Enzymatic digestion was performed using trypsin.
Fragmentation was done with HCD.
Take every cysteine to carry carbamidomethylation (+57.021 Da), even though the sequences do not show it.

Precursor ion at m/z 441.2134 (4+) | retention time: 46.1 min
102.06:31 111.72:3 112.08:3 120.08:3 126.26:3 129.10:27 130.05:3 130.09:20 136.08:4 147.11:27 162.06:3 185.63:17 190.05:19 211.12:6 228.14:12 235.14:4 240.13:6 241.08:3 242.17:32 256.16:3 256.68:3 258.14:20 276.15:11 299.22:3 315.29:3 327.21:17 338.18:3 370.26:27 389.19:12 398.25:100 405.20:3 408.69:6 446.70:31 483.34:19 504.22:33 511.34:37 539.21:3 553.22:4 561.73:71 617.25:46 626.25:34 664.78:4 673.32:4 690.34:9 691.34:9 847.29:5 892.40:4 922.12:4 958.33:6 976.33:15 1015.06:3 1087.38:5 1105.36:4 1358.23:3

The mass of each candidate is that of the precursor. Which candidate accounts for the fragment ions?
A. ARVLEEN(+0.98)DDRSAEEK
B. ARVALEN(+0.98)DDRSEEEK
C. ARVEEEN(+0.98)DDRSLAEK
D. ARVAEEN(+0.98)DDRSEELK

Candidate B.

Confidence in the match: 0.99
Ions assigned:
ion	m/z
immonium E	102.06
y1-H2O	129.10
y1-NH3	130.09
y1	147.11
b2-NH3	211.12
b2	228.14
y2-H2O	258.14
y2	276.15
a3	299.22
b3	327.21
a4	370.26
y6++	389.19
b4	398.25
y3	405.20
y7++	446.70
a5	483.34
y8++	504.22
b5	511.34
y9-NH3++	553.22
y9++	561.73
y10-H2O++	617.25
y10++	626.25
y7	892.40